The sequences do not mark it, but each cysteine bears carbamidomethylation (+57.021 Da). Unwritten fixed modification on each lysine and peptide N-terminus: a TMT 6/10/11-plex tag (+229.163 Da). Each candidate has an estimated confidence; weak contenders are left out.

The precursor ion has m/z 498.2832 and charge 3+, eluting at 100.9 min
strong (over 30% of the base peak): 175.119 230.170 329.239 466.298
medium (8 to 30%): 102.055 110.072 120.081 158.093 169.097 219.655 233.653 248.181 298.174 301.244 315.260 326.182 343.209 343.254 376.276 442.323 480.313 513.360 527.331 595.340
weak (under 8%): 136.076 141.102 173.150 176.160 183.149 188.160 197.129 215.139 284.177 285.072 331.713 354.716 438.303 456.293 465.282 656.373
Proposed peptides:
#1 VHELEEALPAR - secure, 99%
Calculated mass: 1491.8248 Da
Precursor error: +2.0 ppm
Matched intensity: 67%
Bonds covered: 9 of 10
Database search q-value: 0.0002
Precursor neutral mass: 1491.828 Da
Order not shown by the fragments: P9-A10
Annotated peaks: 175.119 = y1 | 343.209 = y3 | 456.293 = y4 | 527.331 = y5 | 656.373 = y6 | 329.239 = b1 | 466.298 = b2 | 233.653 = b2^2+ | 595.340 = b3 | 298.174 = b3^2+ | 354.716 = b4^2+ | 158.093 = y1-NH3 | 326.182 = y3-NH3 | 301.244 = a1 | 438.303 = a2 | 141.102 = int(PA-CO) | 169.097 = int(PA) | 102.055 = immonium E | 110.072 = immonium H | 230.170 = cleaved tag

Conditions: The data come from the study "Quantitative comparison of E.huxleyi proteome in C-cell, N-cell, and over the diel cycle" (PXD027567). In terms of species, the sample is from Emiliania huxleyi. Proteolysis: trypsin. MS instrument: Q Exactive HF | fragmentation: HCD.